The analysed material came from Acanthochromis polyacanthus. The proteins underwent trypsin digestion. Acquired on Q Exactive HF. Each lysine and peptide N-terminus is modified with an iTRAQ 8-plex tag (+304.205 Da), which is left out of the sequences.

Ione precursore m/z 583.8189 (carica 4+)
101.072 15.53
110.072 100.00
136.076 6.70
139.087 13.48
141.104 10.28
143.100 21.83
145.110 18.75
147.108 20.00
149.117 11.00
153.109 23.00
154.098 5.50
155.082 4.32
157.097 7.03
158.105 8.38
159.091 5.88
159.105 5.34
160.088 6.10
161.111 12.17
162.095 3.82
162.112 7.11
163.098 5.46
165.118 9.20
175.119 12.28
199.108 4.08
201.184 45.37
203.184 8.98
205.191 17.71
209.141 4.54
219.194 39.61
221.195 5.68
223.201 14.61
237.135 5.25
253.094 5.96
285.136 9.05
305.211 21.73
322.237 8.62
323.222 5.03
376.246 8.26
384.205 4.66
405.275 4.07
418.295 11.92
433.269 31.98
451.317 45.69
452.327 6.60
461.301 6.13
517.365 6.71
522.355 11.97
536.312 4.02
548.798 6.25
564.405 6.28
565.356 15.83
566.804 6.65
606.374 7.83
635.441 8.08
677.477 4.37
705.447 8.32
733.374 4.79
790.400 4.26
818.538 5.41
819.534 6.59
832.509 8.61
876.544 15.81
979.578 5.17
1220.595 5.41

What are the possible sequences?
QQGDGPWFHVPTLNK [0.99]

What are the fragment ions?
imm. H (110.072); y_1 (451.317); b_1 (433.269); tag ion (305.211); y_2 (565.356); y_5 (876.544); imm. Q (101.072); imm. W (159.091); b_8 (1220.595); b_4 (733.374); b_5 (790.400); a_1 (405.275)

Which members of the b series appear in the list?
b1, b4, b5 and b8.

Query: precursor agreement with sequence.
m/z (calc) = 583.8219; error = -5.2 ppm.

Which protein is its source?
NADH dehydrogenase [ubiquinone] 1 beta subcomplex subunit 5, mitochondrial (A0A3Q1F3Y6), residues 182 to 196.